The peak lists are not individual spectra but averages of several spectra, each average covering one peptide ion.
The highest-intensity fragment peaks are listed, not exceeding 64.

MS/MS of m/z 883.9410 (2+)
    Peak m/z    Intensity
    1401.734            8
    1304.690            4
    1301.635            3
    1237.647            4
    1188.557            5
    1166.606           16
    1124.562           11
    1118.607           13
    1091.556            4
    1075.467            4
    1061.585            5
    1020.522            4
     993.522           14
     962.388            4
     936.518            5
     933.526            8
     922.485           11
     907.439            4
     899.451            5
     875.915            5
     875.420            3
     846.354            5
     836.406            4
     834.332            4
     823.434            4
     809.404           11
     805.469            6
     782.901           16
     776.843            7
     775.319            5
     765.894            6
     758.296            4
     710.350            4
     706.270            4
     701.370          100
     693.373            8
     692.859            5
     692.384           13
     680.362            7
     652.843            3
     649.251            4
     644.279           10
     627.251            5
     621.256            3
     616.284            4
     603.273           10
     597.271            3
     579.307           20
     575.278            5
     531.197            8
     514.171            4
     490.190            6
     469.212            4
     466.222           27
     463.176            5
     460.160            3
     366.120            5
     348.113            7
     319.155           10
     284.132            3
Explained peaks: {"y3": 319.155, "y4": 466.222, "y5": 579.307, "y6": 692.384, "y7": 805.469, "y8": 933.526, "y9": 1061.585, "y10": 1118.607, "y11": 1304.690, "y11++": 652.843, "y12": 1401.734, "y12++": 701.370, "y13++": 782.901, "b3": 366.120, "b4": 463.176, "b5": 649.251, "b6": 706.270, "b7": 834.332, "b8": 962.388, "b9": 1075.467, "b10": 1188.557, "b11": 1301.635, "y12-NH3++": 692.859, "b3-H2O": 348.113, "a5": 621.256, "precursor-NH3++": 875.420, "internal PW": 284.132, "internal PWGQ": 469.212, "internal PWGQQ": 597.271, "internal PWGQQL": 710.350, "precursor-NH3++ iso1": 875.915}
Top hit: DSYPWGQQLLIFN[+0.9840]GK (prob. 0.99)
Mods: deamidation on N13
Molecular formula: C83H119N19O24
Monoisotopic mass: 1765.8675 Da
Intensity explained: 61%
Bond coverage: 11 of 14
Residues whose order the peaks leave open: D1-S2, N13-K15

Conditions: The analysed material came from Zea mays. Fragment ions were generated by CID.